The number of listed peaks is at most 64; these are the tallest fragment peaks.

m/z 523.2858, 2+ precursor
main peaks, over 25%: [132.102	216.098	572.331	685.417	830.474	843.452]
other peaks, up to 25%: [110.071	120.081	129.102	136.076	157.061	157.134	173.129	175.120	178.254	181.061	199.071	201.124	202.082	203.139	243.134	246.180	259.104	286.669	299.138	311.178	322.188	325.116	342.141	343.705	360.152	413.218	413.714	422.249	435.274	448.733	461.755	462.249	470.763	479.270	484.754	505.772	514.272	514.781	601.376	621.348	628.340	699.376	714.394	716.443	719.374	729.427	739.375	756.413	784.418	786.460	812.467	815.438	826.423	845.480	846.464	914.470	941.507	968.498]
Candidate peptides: {"SQTQRLEAL": "almost certain, 99%"}
Precursor mass error: +0.6 ppm
Organism: Homo sapiens
Precursor neutral mass: 1044.557 Da
Stretches of unproven order: S1-Q2, Q4-L6
Fragment assignments:
mz,ion
132.102,y1
203.139,y2
729.427,y6
830.474,y7
216.098,b2
714.394,b6
914.470,b8
812.467,y7-18
941.507,y8-17
470.763,y8-18^2
199.071,b2-17
299.138,b3-18
413.218,b7-18^2
448.733,b8-18^2
514.272,int. QTQR

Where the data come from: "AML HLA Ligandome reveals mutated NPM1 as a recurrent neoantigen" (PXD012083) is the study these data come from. Species of origin: Homo sapiens. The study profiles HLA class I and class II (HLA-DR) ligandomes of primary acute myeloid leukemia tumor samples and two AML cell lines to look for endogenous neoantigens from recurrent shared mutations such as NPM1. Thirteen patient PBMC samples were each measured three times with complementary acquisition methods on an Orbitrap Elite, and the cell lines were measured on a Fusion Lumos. The sample: clinical group: acute myeloid leukemia; extract: HLA-bound peptides (immunoprecipitation). The analysis was done without digesting the sample with a protease. MS2 fragmentation method: HCD.